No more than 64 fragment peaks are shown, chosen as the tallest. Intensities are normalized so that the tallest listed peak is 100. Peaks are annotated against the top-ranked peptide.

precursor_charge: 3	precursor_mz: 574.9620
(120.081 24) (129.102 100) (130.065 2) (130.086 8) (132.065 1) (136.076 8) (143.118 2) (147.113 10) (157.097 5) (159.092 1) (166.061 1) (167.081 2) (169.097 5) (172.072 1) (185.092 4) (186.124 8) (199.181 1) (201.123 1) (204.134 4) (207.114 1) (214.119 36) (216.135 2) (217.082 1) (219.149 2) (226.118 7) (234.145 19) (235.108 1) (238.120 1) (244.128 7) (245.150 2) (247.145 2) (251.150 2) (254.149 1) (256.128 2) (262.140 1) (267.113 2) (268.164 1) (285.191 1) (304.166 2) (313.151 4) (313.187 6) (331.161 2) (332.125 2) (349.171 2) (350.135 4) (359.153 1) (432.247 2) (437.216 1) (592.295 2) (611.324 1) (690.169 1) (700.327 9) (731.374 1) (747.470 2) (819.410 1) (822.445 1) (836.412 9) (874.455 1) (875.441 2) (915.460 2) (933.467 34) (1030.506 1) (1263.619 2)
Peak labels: {"y1": 147.113, "y2": 234.145, "y3": 349.171, "y6": 592.295, "y8": 836.412, "y9": 933.467, "y12": 1263.619, "b1": 157.097, "b2": 214.119, "b3": 313.187, "y1-NH3": 130.086, "y2-H2O": 216.135, "y3-H2O": 331.161, "y9-H2O": 915.460, "a1": 129.102, "a2": 186.124, "a3": 285.191, "internal FS-CO": 207.114, "internal VF-CO": 219.149, "internal FS": 235.108, "internal DK": 244.128, "internal VF": 247.145, "internal GVF": 304.166, "internal FSD-H2O": 332.125, "internal FSD": 350.135, "internal GSVD": 359.153, "Imm-F": 120.081}
Hits:
1) (cam)-VGVFSDKPPFGSVDSK 85%
Matched intensity: 78%
Bond coverage: 10 of 15
Neutral mass: 1721.864 Da

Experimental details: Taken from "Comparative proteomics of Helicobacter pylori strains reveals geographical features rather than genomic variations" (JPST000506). Sample details: organism: Helicobacter pylori. Digested with trypsin.